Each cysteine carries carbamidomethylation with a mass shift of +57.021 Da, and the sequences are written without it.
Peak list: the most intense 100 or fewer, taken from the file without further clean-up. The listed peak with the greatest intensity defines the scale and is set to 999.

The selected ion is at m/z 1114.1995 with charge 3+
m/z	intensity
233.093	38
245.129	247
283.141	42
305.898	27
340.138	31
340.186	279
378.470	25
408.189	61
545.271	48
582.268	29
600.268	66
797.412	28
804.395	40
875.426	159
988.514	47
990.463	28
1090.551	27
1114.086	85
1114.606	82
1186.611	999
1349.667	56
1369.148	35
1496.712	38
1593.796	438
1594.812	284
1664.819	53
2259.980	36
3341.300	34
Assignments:
y6 804.40
y7 +A 875.43
y8 +I 988.51
y10 +PT 1186.61
y11 +Y 1349.67
y13 +PF 1593.80
y13++ 797.41
y14 +A 1664.82
b5 600.27
b3-H2O 340.14
b5-H2O 582.27
a2 233.09
PF internal 245.13
PGQ internal 283.14
PLE internal 340.19
PFY internal 408.19
PVFNS internal 545.27
y13 isotope 1594.81
Top candidate: EMPLEPVFNSPGQYSAPFYPTIATTYTYR
Probability: 0.90
Elemental formula: C156H222N34O46S
Monoisotopic mass: 3339.5798 Da
Mass error: -0.9 ppm
Intensity explained: 88%
Backbone bonds with an ion: 8 of 28
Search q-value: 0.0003
From protein: Uncharacterized protein (NVIE_1457, A0A060HQ44)
Protein's organism: Nitrososphaera viennensis
Observed mass: 3339.577 Da

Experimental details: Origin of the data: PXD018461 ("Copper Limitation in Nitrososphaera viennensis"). Sampled organism(s): Nitrososphaera viennensis EN76. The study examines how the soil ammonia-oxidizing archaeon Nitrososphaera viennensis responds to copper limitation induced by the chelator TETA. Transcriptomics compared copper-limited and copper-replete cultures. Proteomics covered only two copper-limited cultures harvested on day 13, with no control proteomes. Sample details: strain: EN76; material: cells; treatment: copper limitation (TETA chelator); time: 13 days; extract: TRIzol protein extract. The proteins had been digested by trypsin. Measured on Q Exactive Plus. Fragment peaks have been charge-reduced to 1+ wherever their charge could be determined.